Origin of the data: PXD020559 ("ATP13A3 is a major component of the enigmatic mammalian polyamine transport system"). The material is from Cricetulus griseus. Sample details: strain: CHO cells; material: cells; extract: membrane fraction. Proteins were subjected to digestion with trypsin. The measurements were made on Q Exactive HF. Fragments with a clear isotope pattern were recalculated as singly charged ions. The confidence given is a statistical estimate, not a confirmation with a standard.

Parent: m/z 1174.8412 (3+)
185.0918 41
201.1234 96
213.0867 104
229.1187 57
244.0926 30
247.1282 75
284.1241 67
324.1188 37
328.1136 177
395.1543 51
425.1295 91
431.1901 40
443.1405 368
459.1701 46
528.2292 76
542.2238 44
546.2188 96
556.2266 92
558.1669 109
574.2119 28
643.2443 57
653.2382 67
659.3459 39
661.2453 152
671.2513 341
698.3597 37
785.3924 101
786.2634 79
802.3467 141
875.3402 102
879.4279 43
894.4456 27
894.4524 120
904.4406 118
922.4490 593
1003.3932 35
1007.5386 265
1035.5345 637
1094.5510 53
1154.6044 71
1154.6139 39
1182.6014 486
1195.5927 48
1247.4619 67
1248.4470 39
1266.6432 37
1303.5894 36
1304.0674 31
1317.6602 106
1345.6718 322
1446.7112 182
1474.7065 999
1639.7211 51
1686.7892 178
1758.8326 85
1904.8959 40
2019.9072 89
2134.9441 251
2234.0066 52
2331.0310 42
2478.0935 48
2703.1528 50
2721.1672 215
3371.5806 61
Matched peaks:
247.1282 → y2 +DI
802.3467 → y7
698.3597 → b7
785.3924 → b8 +S
922.4490 → b9 +H
1035.5345 → b10 +I
1182.6014 → b11 +F
1345.6718 → b12 +Y
1474.7065 → b13 +E
1686.7892 → b15 +PD
1904.8959 → b17 +AF
2019.9072 → b18 +D
2134.9441 → b19 +D
2234.0066 → b20 +V
2721.1672 → b24
229.1187 → y2-H2O
904.4406 → b9-H2O
2331.0310 → b21-H2O
2703.1528 → b24-H2O
894.4524 → a9
1007.5386 → a10
1154.6044 → a11
1446.7112 → a13
185.0918 → internal PD-CO
213.0867 → internal PD
244.0926 → internal DQ
284.1241 → internal PDA
328.1136 → internal DPD
431.1901 → internal PDAF
443.1405 → internal DPDD
459.1701 → internal DDDL
546.2188 → internal PDAFD
556.2266 → internal PDDDL
661.2453 → internal PDAFDD
671.2513 → internal PDDDLD
Peptide: RGPGQTTSHIFYEPDAFDDVDQEDPDDDLDI 99%
Monoisotopic mass: 3521.5019 Da | Matched intensity: 80% | Bonds covered: 14 of 30 | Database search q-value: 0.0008 | Source protein: Elongator complex protein 5 (Elp5, G3GY98) | Location: 270-300 | Species: Cricetulus griseus | Precursor neutral mass: 3521.502 Da | Order not fixed by the main ion series: R1-T7, P14-D15, A16-F17, D21-D24, P25-L29, D30-I31